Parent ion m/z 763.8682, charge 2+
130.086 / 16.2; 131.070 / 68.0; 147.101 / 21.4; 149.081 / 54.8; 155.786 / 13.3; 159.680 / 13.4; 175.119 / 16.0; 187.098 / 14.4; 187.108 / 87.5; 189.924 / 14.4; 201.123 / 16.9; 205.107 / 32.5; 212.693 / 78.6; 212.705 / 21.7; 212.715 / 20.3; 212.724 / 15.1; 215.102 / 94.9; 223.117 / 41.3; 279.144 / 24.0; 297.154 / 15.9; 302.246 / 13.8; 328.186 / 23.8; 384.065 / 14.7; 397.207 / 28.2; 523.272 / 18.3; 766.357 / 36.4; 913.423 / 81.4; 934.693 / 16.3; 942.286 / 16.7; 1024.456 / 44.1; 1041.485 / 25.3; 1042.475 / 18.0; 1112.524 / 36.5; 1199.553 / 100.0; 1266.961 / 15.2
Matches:
* DVISAQFENSTTSK - 0.99
Mods: none
Elemental formula: C64H103N17O26
Explained intensity: 52%
Taxon: Mus musculus
Measured neutral mass: 1525.722 Da
Residues the ladder does not order: D1-V2, E8-N9, S10-K14
Peak labels:
130.086 / 16.2 (y1-NH3); 131.070 / 68.0 (n/a); 147.101 / 21.4 (n/a); 149.081 / 54.8 (n/a); 155.786 / 13.3 (n/a); 159.680 / 13.4 (n/a); 175.119 / 16.0 (n/a); 187.098 / 14.4 (n/a); 187.108 / 87.5 (a2); 189.924 / 14.4 (n/a); 201.123 / 16.9 (IS internal); 205.107 / 32.5 (n/a); 212.693 / 78.6 (n/a); 212.705 / 21.7 (n/a); 212.715 / 20.3 (n/a); 212.724 / 15.1 (n/a); 215.102 / 94.9 (b2); 223.117 / 41.3 (n/a); 279.144 / 24.0 (n/a); 297.154 / 15.9 (n/a); 302.246 / 13.8 (n/a); 328.186 / 23.8 (b3); 384.065 / 14.7 (n/a); 397.207 / 28.2 (b4-H2O); 523.272 / 18.3 (y5); 766.357 / 36.4 (y7); 913.423 / 81.4 (y8); 934.693 / 16.3 (n/a); 942.286 / 16.7 (n/a); 1024.456 / 44.1 (y9-NH3); 1041.485 / 25.3 (y9); 1042.475 / 18.0 (n/a); 1112.524 / 36.5 (y10); 1199.553 / 100.0 (y11); 1266.961 / 15.2 (n/a)

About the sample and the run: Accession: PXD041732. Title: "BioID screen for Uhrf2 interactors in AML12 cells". The sample comes from Mus musculus. enzyme=trypsin. Analysis was carried out on Q Exactive HF.